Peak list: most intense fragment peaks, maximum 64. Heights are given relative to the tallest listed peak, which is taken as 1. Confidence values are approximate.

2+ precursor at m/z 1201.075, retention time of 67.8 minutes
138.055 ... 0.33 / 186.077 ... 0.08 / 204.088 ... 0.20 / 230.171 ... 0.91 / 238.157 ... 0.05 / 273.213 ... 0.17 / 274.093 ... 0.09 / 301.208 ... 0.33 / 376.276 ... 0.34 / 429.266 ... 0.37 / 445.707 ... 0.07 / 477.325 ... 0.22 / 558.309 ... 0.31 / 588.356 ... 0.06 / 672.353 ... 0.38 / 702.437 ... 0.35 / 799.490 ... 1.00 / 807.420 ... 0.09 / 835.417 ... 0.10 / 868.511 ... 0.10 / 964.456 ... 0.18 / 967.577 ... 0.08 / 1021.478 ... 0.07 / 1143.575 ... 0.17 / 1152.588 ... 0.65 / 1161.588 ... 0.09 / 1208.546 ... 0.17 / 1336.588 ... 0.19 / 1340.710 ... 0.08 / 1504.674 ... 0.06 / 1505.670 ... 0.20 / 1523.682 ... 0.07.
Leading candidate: [TMT6plex]-AQENYEGGEEVS[Phospho]PPQTK[TMT6plex], probability 99%
Modifications: a TMT 6/10/11-plex tag on the N-terminus, phosphorylation on S12 and a TMT 6/10/11-plex tag on K17; Elemental formula: C94[13C]8H160N23[15N]2O39P; Calculated mass: 2400.1252 Da; Protein's organism: Mus musculus; Observed mass: 2400.135 Da; Order taken from the database: G8-E10, V11-S12, P14-Q15
Assignments:
138.055 ... 0.33 [none] / 186.077 ... 0.08 [none] / 204.088 ... 0.20 [none] / 230.171 ... 0.91 [cleaved tag] / 238.157 ... 0.05 [none] / 273.213 ... 0.17 [a1] / 274.093 ... 0.09 [none] / 301.208 ... 0.33 [b1] / 376.276 ... 0.34 [y1] / 429.266 ... 0.37 [b2] / 445.707 ... 0.07 [none] / 477.325 ... 0.22 [y2] / 558.309 ... 0.31 [b3] / 588.356 ... 0.06 [y3-NH3] / 672.353 ... 0.38 [b4] / 702.437 ... 0.35 [y4] / 799.490 ... 1.00 [y5] / 807.420 ... 0.09 [a5] / 835.417 ... 0.10 [b5] / 868.511 ... 0.10 [y6-H3PO4] / 964.456 ... 0.18 [b6] / 967.577 ... 0.08 [y7-H3PO4] / 1021.478 ... 0.07 [b7] / 1143.575 ... 0.17 [none] / 1152.588 ... 0.65 [none] / 1161.588 ... 0.09 [none] / 1208.546 ... 0.17 [none] / 1336.588 ... 0.19 [b10] / 1340.710 ... 0.08 [none] / 1504.674 ... 0.06 [b12-H3PO4] / 1505.670 ... 0.20 [none] / 1523.682 ... 0.07 [none].

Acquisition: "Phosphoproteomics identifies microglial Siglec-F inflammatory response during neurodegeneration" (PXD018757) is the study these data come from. Sample: Mus musculus. Recorded for this sample: method: TMT labelled, phosphopeptide enrichment, LC-MS/MS. The sample was digested using trypsin. These are HCD spectra.